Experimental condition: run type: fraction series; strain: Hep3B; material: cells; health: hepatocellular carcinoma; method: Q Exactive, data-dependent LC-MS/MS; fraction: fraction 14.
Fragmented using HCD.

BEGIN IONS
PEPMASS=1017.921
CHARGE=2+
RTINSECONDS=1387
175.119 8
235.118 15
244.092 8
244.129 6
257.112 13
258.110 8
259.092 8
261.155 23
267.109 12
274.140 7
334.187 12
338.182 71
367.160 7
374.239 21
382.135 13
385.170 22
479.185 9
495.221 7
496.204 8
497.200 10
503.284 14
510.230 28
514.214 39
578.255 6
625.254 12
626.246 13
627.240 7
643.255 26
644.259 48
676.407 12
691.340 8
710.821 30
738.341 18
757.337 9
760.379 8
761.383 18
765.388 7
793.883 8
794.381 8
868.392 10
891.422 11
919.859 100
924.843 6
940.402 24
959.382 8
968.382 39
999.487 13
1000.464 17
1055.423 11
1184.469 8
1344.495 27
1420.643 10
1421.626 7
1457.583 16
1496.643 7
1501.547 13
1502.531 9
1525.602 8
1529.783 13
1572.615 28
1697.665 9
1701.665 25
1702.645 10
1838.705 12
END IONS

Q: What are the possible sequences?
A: VPHEDIC(+57.02)EDSDIDGDYR (very strong, 99%)

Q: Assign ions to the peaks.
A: 175.119 y1, 235.118 internal-PH, 267.109 internal-HE, 334.187 b3, 338.182 y2, 382.135 internal-HED, 479.185 internal-PHED, 495.221 internal-HEDI, 510.230 y4, 578.255 b5, 625.254 y5, 691.340 b6, 738.341 y6, 919.859 y15²⁺, 940.402 y8, 959.382 y16-H2O²⁺, 968.382 y16²⁺, 1055.423 y9, 1184.469 y10, 1344.495 y11, 1457.583 y12, 1525.602 b13, 1572.615 y13, 1697.665 b15, 1701.665 y14, 1838.705 y15

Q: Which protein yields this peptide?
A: Importin subunit alpha-3 (KPNA4, O00629), residues 51 to 67.

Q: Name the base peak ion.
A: mz=919.859; ion=y15²⁺; description=the last 15 residues (HEDICEDSDIDGDYR), charge 2+

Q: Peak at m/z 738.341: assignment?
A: Assignment for m/z 738.341: y6, i.e. the last 6 residues (IDGDYR), charge 1+.

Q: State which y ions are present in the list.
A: y1, y2, y4, y5, y6, y8, y9, y10, y11, y12, y13, y14, y15 and y16.